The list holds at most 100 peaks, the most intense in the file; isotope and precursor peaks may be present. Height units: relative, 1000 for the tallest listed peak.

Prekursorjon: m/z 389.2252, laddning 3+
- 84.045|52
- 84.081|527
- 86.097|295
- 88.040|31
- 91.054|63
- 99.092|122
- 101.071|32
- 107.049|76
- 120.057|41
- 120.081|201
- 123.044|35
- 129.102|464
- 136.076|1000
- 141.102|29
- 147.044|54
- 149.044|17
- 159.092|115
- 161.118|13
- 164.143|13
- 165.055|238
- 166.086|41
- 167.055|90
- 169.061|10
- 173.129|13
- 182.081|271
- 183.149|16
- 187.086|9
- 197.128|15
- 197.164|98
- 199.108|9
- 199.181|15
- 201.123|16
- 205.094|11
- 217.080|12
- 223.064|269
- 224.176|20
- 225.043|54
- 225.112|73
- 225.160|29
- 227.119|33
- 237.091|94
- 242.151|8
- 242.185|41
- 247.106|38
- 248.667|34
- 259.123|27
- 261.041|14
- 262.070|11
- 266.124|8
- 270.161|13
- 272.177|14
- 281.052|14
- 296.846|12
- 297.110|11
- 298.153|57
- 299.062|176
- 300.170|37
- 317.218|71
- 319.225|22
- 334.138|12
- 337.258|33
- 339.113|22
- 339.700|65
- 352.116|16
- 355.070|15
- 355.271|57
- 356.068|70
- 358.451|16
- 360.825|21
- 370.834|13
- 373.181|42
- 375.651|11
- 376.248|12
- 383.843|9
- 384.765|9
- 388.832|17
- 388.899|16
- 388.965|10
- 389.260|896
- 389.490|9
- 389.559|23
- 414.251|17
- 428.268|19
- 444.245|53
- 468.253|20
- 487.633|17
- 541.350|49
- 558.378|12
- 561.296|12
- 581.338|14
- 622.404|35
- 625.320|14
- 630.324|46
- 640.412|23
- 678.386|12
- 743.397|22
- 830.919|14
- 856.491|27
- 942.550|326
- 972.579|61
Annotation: y(1) +Y 182.081; y(2) +D 297.110; y(5) +KVT 625.320; b(2) +KL 242.185; b(3) +I 355.271; b(4) +W 541.350; b(6)^2 +KV 384.765; b(2)-18 224.176; b(2)-17 225.160; b(3)-18 337.258; b(6)-17^2 376.248; internal WKV 414.251; internal IWK 428.268; internal KVTD 444.245; imm K-17 84.081; imm L/I 86.097; imm D 88.040; imm Y 136.076; imm W 159.092
Leading candidate: KLIWKVTDY
Est. probability: 99%
Could also be: none found
Formula: C57H88N12O14; Calculated mass: 1164.6543 Da; Mass error: -0.4 ppm; Backbone bonds with an ion: 6 of 8; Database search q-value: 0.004; From protein: TNF receptor-associated factor 5 (TRAF5, O00463); Order taken from the database: K1-L2, K5-V6

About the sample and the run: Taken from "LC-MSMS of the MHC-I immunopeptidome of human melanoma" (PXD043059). Species: Homo sapiens. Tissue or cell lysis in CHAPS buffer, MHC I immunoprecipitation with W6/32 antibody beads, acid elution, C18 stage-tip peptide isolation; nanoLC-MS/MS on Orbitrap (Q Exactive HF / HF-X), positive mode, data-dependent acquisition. Recorded for this sample: extract: MHC class I immunoprecipitated peptides. No protease was added before measurement.